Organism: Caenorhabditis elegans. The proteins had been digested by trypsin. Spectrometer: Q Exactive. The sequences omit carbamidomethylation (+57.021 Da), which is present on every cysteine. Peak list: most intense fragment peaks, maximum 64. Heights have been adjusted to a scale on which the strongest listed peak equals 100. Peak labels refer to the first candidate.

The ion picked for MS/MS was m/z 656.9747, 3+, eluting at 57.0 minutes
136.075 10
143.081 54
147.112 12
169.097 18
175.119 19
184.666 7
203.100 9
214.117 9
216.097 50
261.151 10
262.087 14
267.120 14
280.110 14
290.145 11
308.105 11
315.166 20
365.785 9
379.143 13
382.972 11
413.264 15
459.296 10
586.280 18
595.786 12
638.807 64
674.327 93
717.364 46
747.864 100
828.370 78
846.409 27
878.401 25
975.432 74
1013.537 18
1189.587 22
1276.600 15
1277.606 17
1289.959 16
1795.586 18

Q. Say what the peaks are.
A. 175.12 is y1 +R, 290.15 is y2 +D, 717.36 is y6, 846.41 is y7 +E, 975.43 is y8 +E, 1189.59 is y10 +TI, 1276.60 is y11 +S, 638.81 is y11^2, 674.33 is y12^2 +A, 747.86 is y13^2 +F, 878.40 is y15^2 +TC, 143.08 is b2 +AA, 214.12 is b3 +A, 315.17 is b4 +T, 586.28 is y10-H2O^2, 262.09 is int(TC), 280.11 is int(CF-CO), 308.11 is int(CF), 379.14 is int(CFA), 1277.61 is y11 iso1

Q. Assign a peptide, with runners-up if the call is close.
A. AAATCFASTIEEGNQKDR, 99%

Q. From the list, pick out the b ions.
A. b2, b3 and b4.

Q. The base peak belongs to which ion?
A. It is y13^2 at m/z 747.864: the last 13 residues (FASTIEEGNQKDR), charge 2+.

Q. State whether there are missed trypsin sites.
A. 1 (after K16).